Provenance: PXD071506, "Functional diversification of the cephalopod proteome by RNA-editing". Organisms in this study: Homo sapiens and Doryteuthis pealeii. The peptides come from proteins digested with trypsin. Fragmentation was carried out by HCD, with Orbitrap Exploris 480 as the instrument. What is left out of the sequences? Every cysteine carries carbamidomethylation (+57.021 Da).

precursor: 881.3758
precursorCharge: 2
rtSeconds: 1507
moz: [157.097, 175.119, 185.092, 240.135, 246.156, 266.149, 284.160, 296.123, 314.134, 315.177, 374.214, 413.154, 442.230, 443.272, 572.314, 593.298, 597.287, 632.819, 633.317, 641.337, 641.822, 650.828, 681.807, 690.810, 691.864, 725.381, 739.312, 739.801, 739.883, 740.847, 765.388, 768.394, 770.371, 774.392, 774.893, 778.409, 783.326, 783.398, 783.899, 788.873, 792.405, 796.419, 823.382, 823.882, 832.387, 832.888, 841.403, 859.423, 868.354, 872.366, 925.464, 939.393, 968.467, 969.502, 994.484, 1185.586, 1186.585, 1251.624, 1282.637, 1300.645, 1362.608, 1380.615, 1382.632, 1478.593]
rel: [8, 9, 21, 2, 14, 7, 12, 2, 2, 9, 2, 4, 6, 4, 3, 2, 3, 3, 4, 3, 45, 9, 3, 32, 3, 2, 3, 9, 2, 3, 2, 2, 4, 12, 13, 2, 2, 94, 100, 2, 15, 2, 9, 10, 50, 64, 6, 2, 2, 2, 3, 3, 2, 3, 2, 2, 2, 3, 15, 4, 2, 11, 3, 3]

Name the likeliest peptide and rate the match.
SPVPSEKAES[Phospho]EKS[Phospho]AR
How sure: 0.99

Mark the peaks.
157.097	a2
175.119	y1
185.092	b2
246.156	y2
266.149	b3-H2O
284.160	b3
296.123	internal PSE-H2O
314.134	internal PSE
315.177	y3-H3PO4
413.154	y3
442.230	internal PSEK
443.272	y4-H3PO4
572.314	y5-H3PO4
597.287	b6
690.810	y12-H3PO4 2+
725.381	b7
739.312	y6-H3PO4
739.801	y12 2+
778.409	b8-H2O
788.873	y14-H3PO4 2+
796.419	b8
832.387	p-H3PO4 2+
832.888	p-H3PO4 2+ 13C
868.354	y7-H3PO4
872.366	p-H2O 2+
925.464	b9
939.393	y8-H3PO4
994.484	b10-H3PO4
1251.624	b12-H3PO4
1380.615	y12-H3PO4
1478.593	y12

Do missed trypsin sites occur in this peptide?
Uncut after K7 and K12; total 2.

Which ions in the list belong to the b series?
b2, b3, b6, b7, b8 and b9.

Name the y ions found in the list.
y1, y2, y3 and y12.